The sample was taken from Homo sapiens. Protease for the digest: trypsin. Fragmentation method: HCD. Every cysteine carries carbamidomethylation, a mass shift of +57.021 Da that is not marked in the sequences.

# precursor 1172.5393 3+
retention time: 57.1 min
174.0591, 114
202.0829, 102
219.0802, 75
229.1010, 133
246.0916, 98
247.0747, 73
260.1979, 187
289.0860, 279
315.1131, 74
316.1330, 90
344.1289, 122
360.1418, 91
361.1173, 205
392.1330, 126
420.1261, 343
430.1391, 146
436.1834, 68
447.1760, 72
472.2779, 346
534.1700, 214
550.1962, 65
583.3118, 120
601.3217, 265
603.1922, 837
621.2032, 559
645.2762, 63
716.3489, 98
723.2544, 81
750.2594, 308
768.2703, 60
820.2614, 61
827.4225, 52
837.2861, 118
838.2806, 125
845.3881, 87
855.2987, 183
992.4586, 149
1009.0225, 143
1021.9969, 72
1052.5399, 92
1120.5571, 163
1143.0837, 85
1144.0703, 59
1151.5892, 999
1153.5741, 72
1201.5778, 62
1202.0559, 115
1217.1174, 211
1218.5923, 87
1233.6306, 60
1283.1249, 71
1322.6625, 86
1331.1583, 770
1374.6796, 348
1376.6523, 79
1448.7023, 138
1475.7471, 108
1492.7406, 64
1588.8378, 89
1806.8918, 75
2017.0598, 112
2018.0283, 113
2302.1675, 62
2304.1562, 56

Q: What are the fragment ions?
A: 260.1979 (y2 +LK), 472.2779 (y4 +PD), 601.3217 (y5 +E), 716.3489 (y6 +D), 845.3881 (y7 +E), 992.4586 (y8 +F), 1120.5571 (y9 +K), 1233.6306 (y10 +I), 1475.7471 (y12 +NQ), 1588.8378 (y13 +I), 1806.8918 (y15 +SM), 1009.0225 (y17(2+) +PL), 1052.5399 (y18(2+) +S), 2302.1675 (y20 +PT), 1151.5892 (y20(2+)), 1217.1174 (y21(2+) +M), 1331.1583 (y23(2+) +PM), 1374.6796 (y24(2+) +S), 174.0591 (b1 +[Acetyl]-M), 289.0860 (b2 +D), 420.1261 (b3 +M), 534.1700 (b4 +N), 621.2032 (b5 +S), 768.2703 (b6 +F), 855.2987 (b7 +S), 583.3118 (y5-18), 1143.0837 (y20-17(2+)), 603.1922 (b5-18), 750.2594 (b6-18), 837.2861 (b7-18), 838.2806 (b7-17), 392.1330 (a3), 202.0829 (int. NS), 219.0802 (int. SM), 229.1010 (int. PM), 246.0916 (int. MN), 247.0747 (int. DM), 316.1330 (int. SPM), 360.1418 (int. PMM), 361.1173 (int. DMN), 436.1834 (int. NSFS), 447.1760 (int. SPMM), 645.2762 (int. PMMPTS)

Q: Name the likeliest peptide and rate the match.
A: [Acetyl]-MDMNSFSPMMPTSPLSMINQIKFEDEPDLK
Chance of being right: 0.99

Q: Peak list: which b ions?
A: b1, b2, b3, b4, b5, b6 and b7.

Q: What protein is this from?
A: Sorting nexin-7 (SNX7, Q9UNH6), residues 1 to 30.